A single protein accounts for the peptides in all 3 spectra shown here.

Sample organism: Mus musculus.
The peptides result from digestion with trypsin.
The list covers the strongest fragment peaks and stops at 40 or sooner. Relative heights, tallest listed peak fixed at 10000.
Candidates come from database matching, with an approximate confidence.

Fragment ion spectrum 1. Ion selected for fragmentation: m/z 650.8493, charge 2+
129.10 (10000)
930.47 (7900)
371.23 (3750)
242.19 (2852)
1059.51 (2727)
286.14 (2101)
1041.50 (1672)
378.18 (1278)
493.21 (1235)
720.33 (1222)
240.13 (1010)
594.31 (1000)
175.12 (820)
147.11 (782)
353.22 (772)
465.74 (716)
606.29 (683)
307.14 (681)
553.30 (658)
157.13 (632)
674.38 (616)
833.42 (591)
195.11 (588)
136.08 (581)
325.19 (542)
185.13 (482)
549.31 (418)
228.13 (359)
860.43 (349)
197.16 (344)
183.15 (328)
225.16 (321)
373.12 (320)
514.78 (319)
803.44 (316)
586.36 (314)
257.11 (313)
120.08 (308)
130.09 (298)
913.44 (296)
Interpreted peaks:
* 129.10 = y1-H2O
* 130.09 = y1-NH3
* 147.11 = y1
* 225.16 = b2-NH3
* 228.13 = int LN
* 242.19 = b2
* 307.14 = y2
* 325.19 = int PLN
* 353.22 = b3-H2O
* 371.23 = b3
* 378.18 = y3
* 465.74 = y8^2
* 493.21 = y4
* 553.30 = int PLNLD
* 594.31 = y10^2
* 606.29 = y5
* 720.33 = y6
* 833.42 = y7
* 913.44 = y8-NH3
* 930.47 = y8
* 1041.50 = y9-H2O
* 1059.51 = y9
Proposed sequence: LKEPLNLDAC(cam)K (0.99)

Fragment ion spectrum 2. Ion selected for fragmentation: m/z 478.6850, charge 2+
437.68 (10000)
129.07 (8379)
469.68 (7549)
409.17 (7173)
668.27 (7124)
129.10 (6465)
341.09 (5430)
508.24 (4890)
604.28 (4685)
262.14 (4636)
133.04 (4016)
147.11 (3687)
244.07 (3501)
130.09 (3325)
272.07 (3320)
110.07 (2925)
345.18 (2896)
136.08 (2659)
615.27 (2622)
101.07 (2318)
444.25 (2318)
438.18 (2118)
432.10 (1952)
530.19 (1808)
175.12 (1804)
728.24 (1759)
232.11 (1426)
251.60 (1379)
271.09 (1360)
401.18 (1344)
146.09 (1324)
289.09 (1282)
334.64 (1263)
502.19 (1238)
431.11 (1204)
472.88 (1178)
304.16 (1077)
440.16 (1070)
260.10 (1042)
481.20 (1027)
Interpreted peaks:
* 101.07 = a1
* 129.10 = y1-H2O
* 130.09 = y1-NH3
* 133.04 = imm(C(cam))
* 147.11 = y1
* 232.11 = int C(cam)V-CO
* 260.10 = int C(cam)V
* 262.14 = y2
* 271.09 = b2-H2O
* 272.07 = b2-NH3
* 289.09 = b2
* 334.64 = y5^2
* 345.18 = y3-CH4SO
* 409.17 = y3
* 431.11 = b3-H2O
* 432.10 = b3-NH3
* 444.25 = y4-CH4SO
* 469.68 = parent-H2O^2
* 508.24 = y4
* 530.19 = b4-H2O
* 604.28 = y5-CH4SO
* 668.27 = y5
Proposed sequence: QC(cam)C(cam)VM(ox)DK (0.99)

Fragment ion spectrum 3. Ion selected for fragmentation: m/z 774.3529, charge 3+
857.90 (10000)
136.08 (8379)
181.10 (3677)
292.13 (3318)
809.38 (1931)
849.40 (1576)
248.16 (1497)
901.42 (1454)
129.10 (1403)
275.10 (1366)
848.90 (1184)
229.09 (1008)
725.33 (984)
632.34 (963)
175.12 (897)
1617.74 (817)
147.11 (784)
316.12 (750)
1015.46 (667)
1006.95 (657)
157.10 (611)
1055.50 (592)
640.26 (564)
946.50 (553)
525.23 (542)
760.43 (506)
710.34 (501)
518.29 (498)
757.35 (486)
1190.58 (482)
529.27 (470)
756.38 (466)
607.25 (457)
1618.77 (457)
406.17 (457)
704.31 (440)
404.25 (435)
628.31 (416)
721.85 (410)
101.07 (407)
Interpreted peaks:
* 101.07 = imm(Q)
* 129.10 = y1-H2O
* 136.08 = imm(Y)
* 147.11 = y1
* 157.10 = int GV
* 229.09 = int NN
* 248.16 = y2
* 275.10 = b2-NH3
* 292.13 = b2
* 316.12 = int NNS
* 404.25 = y4
* 406.17 = b3
* 518.29 = y5
* 525.23 = int PPTND
* 529.27 = y9-H2O^2
* 607.25 = b5
* 632.34 = y6
* 640.26 = int PPTNDD
* 760.43 = y7
* 809.38 = y14^2
* 848.90 = y15-H2O^2
* 849.40 = y15-NH3^2
* 857.90 = y15^2
* 901.42 = y16^2
* 946.50 = y8
* 1006.95 = y18-NH3^2
* 1015.46 = y18^2
* 1190.58 = y10
* 1617.74 = y14
Proposed sequence: YQNNSPPTNDDEWKNNGVTK (0.99)

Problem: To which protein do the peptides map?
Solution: Uroplakin-1b (Upk1b, Q9Z2C6).

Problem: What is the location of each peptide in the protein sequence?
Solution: YQNNSPPTNDDEWKNNGVTK (129-148), QCCVMDK (189-195), LKEPLNLDACK (196-206).

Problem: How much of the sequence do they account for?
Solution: 38 of 260 residues, which is 15%.